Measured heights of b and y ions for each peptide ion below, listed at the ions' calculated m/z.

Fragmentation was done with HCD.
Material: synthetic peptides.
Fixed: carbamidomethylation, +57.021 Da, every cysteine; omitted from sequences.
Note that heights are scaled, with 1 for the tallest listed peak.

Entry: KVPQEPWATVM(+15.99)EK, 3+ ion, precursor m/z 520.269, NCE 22
147.1128|0.010 "y1"
228.1707|0.340 "b2"
276.1554|0.020 "y2"
291.6659|0.060 "b5 2+"
312.1571|0.200 "y5 2+"
340.1923|0.100 "b6 2+"
347.6756|0.170 "y6 2+"
423.1908|0.140 "y3"
433.2320|0.170 "b7 2+"
440.7153|0.010 "y7 2+"
453.2820|0.150 "b4"
468.7505|0.310 "b8 2+"
489.2417|0.930 "y8 2+"
519.2744|0.070 "b9 2+"
522.2592|0.280 "y4"
553.7630|0.020 "y9 2+"
582.3246|0.590 "b5"
623.3069|0.910 "y5"
642.3263|0.030 "b11 2+"
666.3187|0.580 "y11 2+"
679.3774|0.610 "b6"
694.3440|1.000 "y6"
715.8528|0.030 "y12 2+"
865.4567|0.240 "b7"
880.4233|0.200 "y7"
936.4938|0.120 "b8"
977.4761|0.170 "y8"

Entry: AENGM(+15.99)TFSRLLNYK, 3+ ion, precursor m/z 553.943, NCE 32
147.1128|0.290 "y1"
201.0870|0.610 "b2"
310.1761|0.280 "y2"
315.1299|0.020 "b3"
424.2191|0.200 "y3"
447.2638|0.080 "y7 2+"
520.7980|0.120 "y8 2+"
537.3031|0.060 "y4"
571.3218|0.270 "y9 2+"
644.8395|0.120 "y10 2+"
673.3503|0.430 "y11 2+"
730.3718|1.000 "y12 2+"
794.8931|0.160 "y13 2+"
893.5203|0.090 "y7"
1040.5887|0.110 "y8"
1141.6365|0.100 "y9"

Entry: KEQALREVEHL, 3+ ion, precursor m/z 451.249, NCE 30
132.1019|0.160 "y1"
258.1448|0.020 "b2"
269.1608|0.200 "y2"
363.7165|0.010 "b6 2+"
386.2034|0.010 "b3"
391.7114|0.020 "y6 2+"
428.2378|0.020 "b7 2+"
448.2534|0.020 "y7 2+"
457.2405|0.020 "b4"
477.7720|0.060 "b8 2+"
483.7720|0.080 "y8 2+"
542.2933|0.580 "b9 2+"
547.8013|0.430 "y9 2+"
610.8228|0.330 "b10 2+"
612.3226|1.000 "y10 2+"
626.3144|0.040 "y5"
782.4155|0.010 "y6"
966.5367|0.030 "y8"
1083.5793|0.060 "b9"

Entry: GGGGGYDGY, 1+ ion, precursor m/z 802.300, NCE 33
115.0502|0.070 "b2"
172.0717|0.220 "b3"
182.0812|0.340 "y1"
229.0931|0.280 "b4"
239.1026|0.340 "y2"
286.1146|1.000 "b5"
354.1296|0.200 "y3"
449.1779|0.350 "b6"
517.1929|0.180 "y4"
564.2049|0.310 "b7"

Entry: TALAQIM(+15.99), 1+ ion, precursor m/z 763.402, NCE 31
166.0532|0.540 "y1"
173.0921|0.430 "b2"
279.1373|1.000 "y2"
286.1761|0.900 "b3"
357.2133|0.600 "b4"
407.1959|0.230 "y3"
478.2330|0.220 "y4"
485.2718|0.520 "b5"
591.3171|0.090 "y5"
598.3559|0.180 "b6"